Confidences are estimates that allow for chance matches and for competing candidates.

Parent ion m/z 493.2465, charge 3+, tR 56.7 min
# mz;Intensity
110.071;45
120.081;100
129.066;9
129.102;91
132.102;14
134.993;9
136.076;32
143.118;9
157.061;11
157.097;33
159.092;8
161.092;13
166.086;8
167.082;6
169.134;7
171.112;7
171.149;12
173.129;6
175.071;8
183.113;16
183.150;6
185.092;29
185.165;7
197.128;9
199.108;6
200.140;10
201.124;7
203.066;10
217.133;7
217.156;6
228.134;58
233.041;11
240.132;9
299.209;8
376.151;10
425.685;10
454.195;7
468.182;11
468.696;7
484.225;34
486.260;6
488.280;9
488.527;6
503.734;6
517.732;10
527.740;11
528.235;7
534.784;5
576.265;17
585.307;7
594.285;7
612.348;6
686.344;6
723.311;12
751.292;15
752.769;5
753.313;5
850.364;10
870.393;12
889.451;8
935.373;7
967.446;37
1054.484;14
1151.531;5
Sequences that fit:
  AGVVPSPFEHCHVV [99%]
Elemental formula: C67H100N18O18S; Precursor mass error: -0.5 ppm; Bond coverage: 9 of 13; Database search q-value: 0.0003; Protein match: Serine hydroxymethyltransferase, cytosolic (SHMT1, P34896); Residues: 238-251; Measured neutral mass: 1476.718 Da
Assignments: 120.081 = F immonium | 129.102 = internal GV-CO | 228.134 = b3 | 110.071 = H immonium | 967.446 = y8 | 484.225 = y8++ | 157.097 = internal GV | 185.092 = internal PS | 576.265 = y10++ | 1054.484 = y9 | 723.311 = y6 | 870.393 = y7 | 527.740 = y9++ | 200.140 = a3 | 129.066 = b2 | 197.128 = internal VP | 594.285 = y5 | 169.134 = internal VP-CO | 217.156 = y2 | 167.082 = internal PS-H2O | 1151.531 = y10

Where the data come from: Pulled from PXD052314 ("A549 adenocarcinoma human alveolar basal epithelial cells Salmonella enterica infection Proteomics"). Species listed for the study: Escherichia coli and Homo sapiens. The sample: strain: A549; material: cells. No digest: the peptides were measured without adding a protease. Data were collected with HCD fragmentation on Orbitrap Exploris 480.